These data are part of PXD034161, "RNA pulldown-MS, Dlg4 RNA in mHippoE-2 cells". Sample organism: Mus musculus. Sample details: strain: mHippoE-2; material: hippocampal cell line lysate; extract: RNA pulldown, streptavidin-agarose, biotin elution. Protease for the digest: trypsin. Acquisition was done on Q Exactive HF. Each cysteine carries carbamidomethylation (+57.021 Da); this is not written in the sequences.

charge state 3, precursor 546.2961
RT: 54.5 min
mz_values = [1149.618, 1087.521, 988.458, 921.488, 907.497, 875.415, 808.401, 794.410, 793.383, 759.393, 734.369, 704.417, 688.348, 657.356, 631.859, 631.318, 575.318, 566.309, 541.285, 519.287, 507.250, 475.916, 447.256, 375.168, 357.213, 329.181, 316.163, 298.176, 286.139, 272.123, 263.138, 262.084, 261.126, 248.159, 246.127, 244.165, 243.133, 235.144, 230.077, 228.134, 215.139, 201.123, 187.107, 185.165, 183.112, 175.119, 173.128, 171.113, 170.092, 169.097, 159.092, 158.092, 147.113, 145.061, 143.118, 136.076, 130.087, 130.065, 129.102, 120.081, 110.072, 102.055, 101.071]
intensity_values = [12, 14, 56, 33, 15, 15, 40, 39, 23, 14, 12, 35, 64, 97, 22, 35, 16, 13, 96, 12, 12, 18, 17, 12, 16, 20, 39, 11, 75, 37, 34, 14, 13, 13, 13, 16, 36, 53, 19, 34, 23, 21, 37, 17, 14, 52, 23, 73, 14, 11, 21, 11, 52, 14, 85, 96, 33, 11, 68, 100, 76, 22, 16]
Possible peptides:
#1 LNM(+15.99)LEIIHPGQVEK | very high
Monoisotopic mass: 1635.8654 Da; Precursor error: +0.6 ppm; Bond coverage: 7 of 13; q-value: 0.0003; Protein's organism: Mus musculus; Measured neutral mass: 1635.866 Da
Identified fragments: 147.113 y_1; 657.356 y_6; 329.181 y_6(2+); 794.410 y_7; 907.497 y_8; 1149.618 y_10; 575.318 y_10(2+); 631.859 y_11(2+); 228.134 b_2; 375.168 b_3; 129.102 y_1-H2O; 130.087 y_1-NH3; 357.213 y_3-H2O; 566.309 y_10-H2O(2+); 101.071 Imm-Q; 102.055 Imm-E; 110.072 Imm-H
Probably co-isolated: LGDVYVNDAFGTAHR, 3+, precursor 545.60. Ions: 171.113 b_2; 175.119 y_1; 286.139 b_3; 541.285 y_5; 688.348 y_6; 759.393 y_7; 988.458 y_9; 1087.521 y_10